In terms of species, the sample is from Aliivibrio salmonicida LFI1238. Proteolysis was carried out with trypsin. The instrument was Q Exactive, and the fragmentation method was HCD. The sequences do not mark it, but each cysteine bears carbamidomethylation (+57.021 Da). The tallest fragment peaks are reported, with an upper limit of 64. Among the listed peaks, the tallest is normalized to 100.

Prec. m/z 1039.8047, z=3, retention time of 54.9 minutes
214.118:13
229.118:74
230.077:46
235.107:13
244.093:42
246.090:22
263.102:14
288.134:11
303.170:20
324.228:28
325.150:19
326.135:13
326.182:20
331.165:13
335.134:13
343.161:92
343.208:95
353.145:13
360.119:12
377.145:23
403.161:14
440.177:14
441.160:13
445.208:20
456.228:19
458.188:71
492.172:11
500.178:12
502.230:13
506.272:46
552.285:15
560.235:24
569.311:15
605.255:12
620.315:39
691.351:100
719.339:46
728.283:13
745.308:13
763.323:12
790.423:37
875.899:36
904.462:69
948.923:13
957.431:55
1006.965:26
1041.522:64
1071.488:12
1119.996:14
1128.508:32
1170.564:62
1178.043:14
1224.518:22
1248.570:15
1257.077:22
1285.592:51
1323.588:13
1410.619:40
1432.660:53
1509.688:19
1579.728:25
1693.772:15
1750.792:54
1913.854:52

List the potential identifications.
{"DLNDFGTVNEVYGNFFDEHNVANYPAR": 0.99}

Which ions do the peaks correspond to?
ion	m/z
int(VN)	214.118
b2+	229.118
int(ND)	230.077
int(DF-CO)	235.107
int(NE)	244.093
int(DF)	263.102
b3-H2O+	325.150
b3-NH3+	326.135
y3-NH3+	326.182
int(YGN)	335.134
b3+	343.161
y3+	343.208
int(NDF)	377.145
b4-H2O+	440.177
b4-NH3+	441.160
b4+	458.188
y4+	506.272
b5+	605.255
y5+	620.315
y6+	691.351
b7-H2O+	745.308
b7+	763.323
y7+	790.423
y15++	875.899
y8+	904.462
y16-NH3++	948.923
y16++	957.431
y17++	1006.965
y9+	1041.522
y18++	1071.488
y19-NH3++	1119.996
y19++	1128.508
y10+	1170.564
y20++	1178.043
y22-NH3++	1248.570
y22++	1257.077
y11+	1285.592
y12+	1432.660
y13+	1579.728
y14+	1693.772
y15+	1750.792
y16+	1913.854
Probably mixed in: MNPLLVSVEDNFPMTDAGK (2+), giving b2+ 246.090, b4+ 456.228, b5+ 569.311, y7+ 719.339, y11+ 1224.518, y12+ 1323.588, y13+ 1410.619, y14+ 1509.688